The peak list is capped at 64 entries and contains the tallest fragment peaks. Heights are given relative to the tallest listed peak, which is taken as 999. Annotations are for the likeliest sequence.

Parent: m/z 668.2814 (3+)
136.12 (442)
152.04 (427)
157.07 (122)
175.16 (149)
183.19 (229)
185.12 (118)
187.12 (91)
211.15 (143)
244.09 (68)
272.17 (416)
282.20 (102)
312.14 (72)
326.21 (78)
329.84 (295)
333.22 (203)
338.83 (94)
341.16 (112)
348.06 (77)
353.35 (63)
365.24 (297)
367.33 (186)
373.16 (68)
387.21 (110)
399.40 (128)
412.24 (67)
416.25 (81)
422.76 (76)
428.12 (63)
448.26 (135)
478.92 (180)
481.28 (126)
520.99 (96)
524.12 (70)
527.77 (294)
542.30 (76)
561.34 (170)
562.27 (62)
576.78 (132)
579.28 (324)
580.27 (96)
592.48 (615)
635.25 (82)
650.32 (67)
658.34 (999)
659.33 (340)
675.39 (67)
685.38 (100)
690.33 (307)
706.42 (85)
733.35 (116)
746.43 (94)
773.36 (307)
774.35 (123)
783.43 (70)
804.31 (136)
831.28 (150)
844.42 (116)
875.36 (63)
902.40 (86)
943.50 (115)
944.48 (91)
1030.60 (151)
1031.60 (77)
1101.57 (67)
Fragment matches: 175.16 = y1 +R | 333.22 = y3 +SA | 448.26 = y4 +D | 561.34 = y5 +L | 658.34 = y6 +P | 329.84 = y6 2+ | 773.36 = y7 +D | 387.21 = y7 2+ | 943.50 = y9 +GL | 1030.60 = y10 +S | 1101.57 = y11 +A | 272.17 = b2 +RD | 831.28 = b7 | 416.25 = b7 2+ | 902.40 = b8 +A | 157.07 = y1-H2O | 542.30 = y11-H2O 2+ | 341.16 = b3-H3PO4 | 412.24 = b4-H3PO4 | 579.28 = b5-H3PO4 | 338.83 = b6-H3PO4 2+ | 733.35 = b7-H3PO4 | 367.33 = b7-H3PO4 2+ | 804.31 = b8-H3PO4 | 875.36 = b9-H3PO4 | 244.09 = a2 | 562.27 = y5 iso1 | 580.27 = b5-H3PO4 iso1 | 659.33 = y6 iso1 | 1031.60 = y10 iso1
What it could be:
#1 RDS(ph)AS(ph)PGAASGLDPLDSAR [secure]
Modifications: phosphorylation on S3 and phosphorylation on S5; Chemical formula: C74H125N25O36P2; Theoretical neutral mass: 2001.8194 Da; Error: +1.5 ppm; Explained intensity: 51%; Backbone bonds with an ion: 11 of 18; Protein match: Potassium/sodium hyperpolarization-activated cyclic nucleotide-gated channel 2 (Hcn2, O88703); Organism: Mus musculus; Measured neutral mass: 2001.822 Da; Residues whose order the peaks leave open: R1-D2, S3-G7, G11-L12, S17-A18

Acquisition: Organism(s): Mus musculus. What were the spectra measured on? Orbitrap Fusion Lumos. Low-resolution MS/MS; allow 0.5 m/z on fragment masses.